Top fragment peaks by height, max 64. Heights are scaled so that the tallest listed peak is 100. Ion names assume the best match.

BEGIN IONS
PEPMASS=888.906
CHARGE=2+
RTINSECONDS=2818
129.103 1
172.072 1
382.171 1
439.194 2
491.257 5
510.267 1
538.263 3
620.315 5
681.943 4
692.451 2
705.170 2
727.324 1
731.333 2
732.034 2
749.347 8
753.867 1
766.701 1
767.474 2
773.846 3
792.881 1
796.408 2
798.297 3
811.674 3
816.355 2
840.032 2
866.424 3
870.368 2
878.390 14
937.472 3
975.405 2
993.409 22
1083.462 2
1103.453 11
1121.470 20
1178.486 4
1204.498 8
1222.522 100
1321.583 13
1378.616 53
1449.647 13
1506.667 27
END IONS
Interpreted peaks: {"b2": 172.072, "b5-NH3": 382.171, "b6-NH3": 439.194, "y5": 491.257, "b7-NH3": 538.263, "y7-H2O": 731.333, "y7": 749.347, "y8": 878.390, "y9-H2O": 975.405, "y9": 993.409, "y10-H2O": 1103.453, "y10": 1121.470, "y11-H2O": 1204.498, "y11": 1222.522, "y12": 1321.583, "y13": 1378.616, "y14": 1449.647, "y15": 1506.667}
Interpretation: GNVGAGVTQDEEEGTASR
Estimated probability: 99%
Modifications: none
Intensity explained: 85%
Bond coverage: 11 of 17
Residues the ladder does not order: G1-N2, G14-R18

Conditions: Species in the dataset: Homo sapiens and Toxoplasma gondii RH. Proteins were proteolysed with trypsin. Data acquired on Q Exactive HF.